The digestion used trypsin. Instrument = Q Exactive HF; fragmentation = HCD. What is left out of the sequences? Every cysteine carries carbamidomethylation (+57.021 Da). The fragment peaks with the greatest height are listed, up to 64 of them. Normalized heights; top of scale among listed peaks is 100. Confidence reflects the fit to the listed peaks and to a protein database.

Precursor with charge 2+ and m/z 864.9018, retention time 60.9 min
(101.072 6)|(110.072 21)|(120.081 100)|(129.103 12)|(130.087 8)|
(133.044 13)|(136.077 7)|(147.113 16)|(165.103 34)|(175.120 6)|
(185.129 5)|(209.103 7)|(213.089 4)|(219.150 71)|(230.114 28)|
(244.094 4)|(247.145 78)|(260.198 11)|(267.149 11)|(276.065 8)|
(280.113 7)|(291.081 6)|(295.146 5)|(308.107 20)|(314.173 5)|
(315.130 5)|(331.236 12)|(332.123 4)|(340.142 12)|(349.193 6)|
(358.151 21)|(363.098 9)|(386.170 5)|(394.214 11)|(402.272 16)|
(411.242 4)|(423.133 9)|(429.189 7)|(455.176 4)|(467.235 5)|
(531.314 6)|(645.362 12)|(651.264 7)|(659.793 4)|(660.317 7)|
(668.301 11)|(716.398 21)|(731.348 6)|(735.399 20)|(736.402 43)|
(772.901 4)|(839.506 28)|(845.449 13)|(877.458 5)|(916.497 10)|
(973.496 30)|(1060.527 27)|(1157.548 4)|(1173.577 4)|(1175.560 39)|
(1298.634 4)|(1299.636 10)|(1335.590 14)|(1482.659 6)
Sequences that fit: {"VFFCN(deam)SGAEANEAALK": "99%"}
Formula: C75H113N19O26S; Monoisotopic mass: 1727.7825 Da; Error: +3.8 ppm
Assignments: 120.081 = F immonium | 247.145 = b2 | 219.150 = a2 | 1175.560 = y12 | 973.496 = y10 | 1060.527 = y11 | 716.398 = y7 | 308.107 = int FC | 147.113 = y1 | 402.272 = y4 | 1335.590 = y13 | 133.044 = C(cam) immonium | 845.449 = y8 | 129.103 = y1-H2O | 331.236 = y3 | 645.362 = y6 | 668.301 = y13(2+) | 267.149 = int FF-CO | 260.198 = y2 | 394.214 = b3 | 423.133 = int FCN(deam) | 363.098 = int CN(deam)S | 276.065 = int CN(deam) | 130.087 = y1-NH3 | 651.264 = b5-H2O | 280.113 = int FC-CO | 531.314 = y5 | 1482.659 = y14 | 315.130 = int EAN | 295.146 = int FF | 386.170 = int AEAN | 185.129 = int AL | 1157.548 = y12-H2O | 244.094 = int NE | 455.176 = int FFC | 659.793 = y13-NH3(2+)